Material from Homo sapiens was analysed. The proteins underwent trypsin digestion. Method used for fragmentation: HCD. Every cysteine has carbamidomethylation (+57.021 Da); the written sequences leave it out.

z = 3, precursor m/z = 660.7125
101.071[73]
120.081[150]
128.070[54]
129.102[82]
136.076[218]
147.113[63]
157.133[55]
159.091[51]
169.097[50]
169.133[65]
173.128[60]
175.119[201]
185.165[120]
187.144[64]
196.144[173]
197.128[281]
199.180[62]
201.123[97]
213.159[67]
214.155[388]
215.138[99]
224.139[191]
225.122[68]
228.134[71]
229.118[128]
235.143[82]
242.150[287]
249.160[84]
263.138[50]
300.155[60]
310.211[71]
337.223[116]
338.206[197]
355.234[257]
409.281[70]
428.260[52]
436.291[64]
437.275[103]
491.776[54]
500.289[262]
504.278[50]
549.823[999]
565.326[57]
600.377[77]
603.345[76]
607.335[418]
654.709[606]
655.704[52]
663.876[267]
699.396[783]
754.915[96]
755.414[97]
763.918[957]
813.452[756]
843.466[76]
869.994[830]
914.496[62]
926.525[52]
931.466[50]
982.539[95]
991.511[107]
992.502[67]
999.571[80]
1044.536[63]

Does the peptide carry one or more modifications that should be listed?
Negative.

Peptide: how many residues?
19 residues long.

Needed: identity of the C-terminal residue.
Arginine, written R.

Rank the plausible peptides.
QLLVEAIDVPAGTATLGRR - near certain

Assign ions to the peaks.
175.119 (y1) | 999.571 (y10) | 500.289 (y10^2) | 549.823 (y11^2) | 607.335 (y12^2) | 663.876 (y13^2) | 699.396 (y14^2) | 763.918 (y15^2) | 813.452 (y16^2) | 869.994 (y17^2) | 242.150 (b2) | 355.234 (b3) | 982.539 (y10-NH3) | 491.776 (y10-NH3^2) | 754.915 (y15-H2O^2) | 224.139 (b2-H2O) | 225.122 (b2-NH3) | 337.223 (b3-H2O) | 338.206 (b3-NH3) | 436.291 (b4-H2O) | 437.275 (b4-NH3) | 101.071 (a1) | 214.155 (a2) | 654.709 (precursor-H2O^3) | 169.097 (PA internal) | 169.133 (VP-CO internal) | 185.165 (LV-CO internal) | 187.144 (TL-CO internal) | 197.128 (VP internal) | 201.123 (VE-CO internal) | 213.159 (LV internal) | 215.138 (TL internal) | 229.118 (VE internal) | 300.155 (VEA internal) | 428.260 (TLGR internal) | 755.414 (y15-H2O^2 13C)

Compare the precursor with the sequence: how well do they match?
By calculation the m/z is 660.7127, which means an error of -0.4 ppm.

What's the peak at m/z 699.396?
The peak at m/z 699.396 is the ion y14^2, which here means the last 14 residues (AIDVPAGTATLGRR), charge 2+.